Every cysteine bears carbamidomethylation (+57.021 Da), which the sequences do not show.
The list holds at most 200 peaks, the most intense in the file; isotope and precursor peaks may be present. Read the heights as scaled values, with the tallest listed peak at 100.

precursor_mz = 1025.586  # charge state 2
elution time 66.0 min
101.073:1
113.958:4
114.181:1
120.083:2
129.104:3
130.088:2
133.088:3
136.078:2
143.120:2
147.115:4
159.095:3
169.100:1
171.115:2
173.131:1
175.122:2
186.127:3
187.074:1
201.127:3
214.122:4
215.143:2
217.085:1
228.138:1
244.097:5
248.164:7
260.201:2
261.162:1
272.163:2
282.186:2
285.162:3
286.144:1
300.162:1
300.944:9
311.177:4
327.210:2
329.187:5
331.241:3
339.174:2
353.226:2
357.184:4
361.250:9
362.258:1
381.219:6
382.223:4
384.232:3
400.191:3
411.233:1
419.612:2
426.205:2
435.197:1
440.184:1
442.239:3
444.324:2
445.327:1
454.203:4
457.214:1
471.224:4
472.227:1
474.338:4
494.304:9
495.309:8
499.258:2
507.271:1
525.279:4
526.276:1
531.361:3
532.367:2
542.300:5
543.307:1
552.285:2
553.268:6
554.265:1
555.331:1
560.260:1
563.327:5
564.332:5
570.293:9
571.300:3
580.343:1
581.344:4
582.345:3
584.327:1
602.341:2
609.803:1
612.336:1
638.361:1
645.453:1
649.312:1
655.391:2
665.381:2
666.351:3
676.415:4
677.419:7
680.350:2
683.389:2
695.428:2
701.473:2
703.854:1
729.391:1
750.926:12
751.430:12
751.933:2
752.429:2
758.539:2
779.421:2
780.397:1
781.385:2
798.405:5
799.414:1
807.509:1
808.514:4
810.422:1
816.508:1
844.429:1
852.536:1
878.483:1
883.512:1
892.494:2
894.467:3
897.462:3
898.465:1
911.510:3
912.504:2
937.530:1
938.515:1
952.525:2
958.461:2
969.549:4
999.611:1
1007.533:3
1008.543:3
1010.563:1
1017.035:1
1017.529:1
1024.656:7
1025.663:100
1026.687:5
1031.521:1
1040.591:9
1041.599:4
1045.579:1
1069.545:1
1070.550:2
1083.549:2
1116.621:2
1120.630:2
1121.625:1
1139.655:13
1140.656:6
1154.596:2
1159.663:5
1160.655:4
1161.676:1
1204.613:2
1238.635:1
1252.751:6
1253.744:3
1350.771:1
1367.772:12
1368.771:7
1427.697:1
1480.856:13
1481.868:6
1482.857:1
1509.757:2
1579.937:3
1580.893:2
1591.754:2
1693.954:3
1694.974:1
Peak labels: 129.104 y1-H2O, 130.088 y1-NH3, 147.115 y1, 187.074 b2, 244.097 b3, 248.164 y2, 285.162 internal GIN, 286.144 internal DGI, 327.210 internal INV, 329.187 a4, 339.174 b4-H2O, 357.184 b4, 361.250 y3, 384.232 internal GINV, 400.191 internal DGIN, 442.239 internal NVLD, 454.203 b5-NH3, 471.224 b5, 472.227 b5+i, 474.338 y4, 542.300 a6, 543.307 a6+i, 552.285 b6-H2O, 553.268 b6-NH3, 570.293 b6, 571.300 b6+i, 655.391 a7, 665.381 b7-H2O, 666.351 b7-NH3, 683.389 b7, 701.473 y6, 780.397 b8-H2O, 781.385 b8-NH3, 798.405 b8, 799.414 b8+i, 894.467 b9-NH3, 952.525 b18(2+), 969.549 y8, 1010.563 b10, 1040.591 y9, 1041.599 y9+i, 1139.655 y10, 1140.656 y10+i, 1252.751 y11, 1253.744 y11+i, 1367.772 y12, 1368.771 y12+i, 1480.856 y13, 1481.868 y13+i, 1579.937 y14, 1693.954 y15
Candidates:
1. ADGINVLDIVAH[+15.9949]DNLIITK - weak, 40%
Neutral mass: 2049.157 Da

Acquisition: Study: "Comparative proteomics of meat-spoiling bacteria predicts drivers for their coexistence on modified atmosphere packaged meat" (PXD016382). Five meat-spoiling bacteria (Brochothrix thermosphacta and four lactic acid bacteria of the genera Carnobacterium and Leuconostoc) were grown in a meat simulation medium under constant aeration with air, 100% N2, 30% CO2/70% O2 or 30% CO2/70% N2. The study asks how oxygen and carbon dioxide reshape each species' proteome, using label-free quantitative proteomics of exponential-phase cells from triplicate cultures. Cleaved with trypsin. Run on Q Exactive HF-X, fragmented with HCD.